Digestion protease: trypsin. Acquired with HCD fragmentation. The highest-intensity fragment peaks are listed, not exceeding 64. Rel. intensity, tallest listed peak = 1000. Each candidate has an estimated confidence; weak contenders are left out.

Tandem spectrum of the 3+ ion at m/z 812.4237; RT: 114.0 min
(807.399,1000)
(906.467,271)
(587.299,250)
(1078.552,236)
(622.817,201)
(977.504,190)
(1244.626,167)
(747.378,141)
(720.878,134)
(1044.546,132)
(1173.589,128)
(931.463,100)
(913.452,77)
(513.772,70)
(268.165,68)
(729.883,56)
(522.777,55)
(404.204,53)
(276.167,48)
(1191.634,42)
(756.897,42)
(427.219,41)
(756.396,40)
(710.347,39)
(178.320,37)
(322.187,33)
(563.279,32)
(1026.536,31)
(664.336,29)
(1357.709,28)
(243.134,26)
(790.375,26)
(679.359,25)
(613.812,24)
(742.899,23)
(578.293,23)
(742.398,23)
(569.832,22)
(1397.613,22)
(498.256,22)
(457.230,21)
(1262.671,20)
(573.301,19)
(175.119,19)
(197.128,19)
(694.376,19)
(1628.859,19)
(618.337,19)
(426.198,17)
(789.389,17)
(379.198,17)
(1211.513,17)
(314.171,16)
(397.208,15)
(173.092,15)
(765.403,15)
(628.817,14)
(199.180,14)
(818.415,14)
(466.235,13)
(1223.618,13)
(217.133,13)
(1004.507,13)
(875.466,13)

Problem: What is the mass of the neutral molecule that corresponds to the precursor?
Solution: In daltons, 2434.249, from (m/z − 1.00728) × 3.

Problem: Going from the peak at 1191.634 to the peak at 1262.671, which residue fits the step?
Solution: A difference of 71.037 is observed; it matches alanine (A), residue mass 71.037.

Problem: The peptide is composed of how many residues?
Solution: Residues: 23.

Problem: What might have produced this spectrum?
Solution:
1. ALHPQAEPSLEALTAVPFSAETR	99%

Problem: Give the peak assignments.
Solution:
* 173.092 = internal-TA
* 175.119 = y(1)
* 197.128 = internal-VP
* 243.134 = internal-LE
* 268.165 = internal-AVP
* 276.167 = y(2)
* 314.171 = internal-LEA
* 322.187 = b(3)
* 404.204 = y(7)++
* 426.198 = internal-PQAE
* 427.219 = internal-EPSL
* 457.230 = b(9)-H2O++
* 466.235 = b(9)++
* 498.256 = internal-PSLEA
* 513.772 = b(10)-H2O++
* 522.777 = b(10)++
* 563.279 = y(5)
* 578.293 = b(11)-H2O++
* 587.299 = b(11)++
* 613.812 = b(12)-H2O++
* 618.337 = b(6)
* 622.817 = b(12)++
* 679.359 = b(13)++
* 710.347 = y(6)
* 720.878 = b(14)-H2O++
* 729.883 = b(14)++
* 747.378 = b(7)
* 756.396 = b(15)-H2O++
* 756.897 = b(15)-H2O++ isotope
* 765.403 = b(15)++
* 789.389 = y(7)-H2O
* 790.375 = y(7)-NH3
* 807.399 = y(7)
* 906.467 = y(8)
* 913.452 = b(9)-H2O
* 931.463 = b(9)
* 977.504 = y(9)
* 1026.536 = b(10)-H2O
* 1044.546 = b(10)
* 1078.552 = y(10)
* 1173.589 = b(11)
* 1191.634 = y(11)
* 1244.626 = b(12)
* 1262.671 = y(12)
* 1357.709 = b(13)
* 1628.859 = b(16)

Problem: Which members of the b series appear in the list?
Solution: b3, b6, b7, b9, b10, b11, b12, b13, b14, b15 and b16.

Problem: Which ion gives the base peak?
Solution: It is y(7) at m/z 807.399: the last 7 residues (PFSAETR), charge 1+.

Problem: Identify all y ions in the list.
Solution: y1, y2, y5, y6, y7, y8, y9, y10, y11 and y12.

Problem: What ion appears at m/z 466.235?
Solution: m/z 466.235 represents b(9)++, namely the first 9 residues (ALHPQAEPS), charge 2+.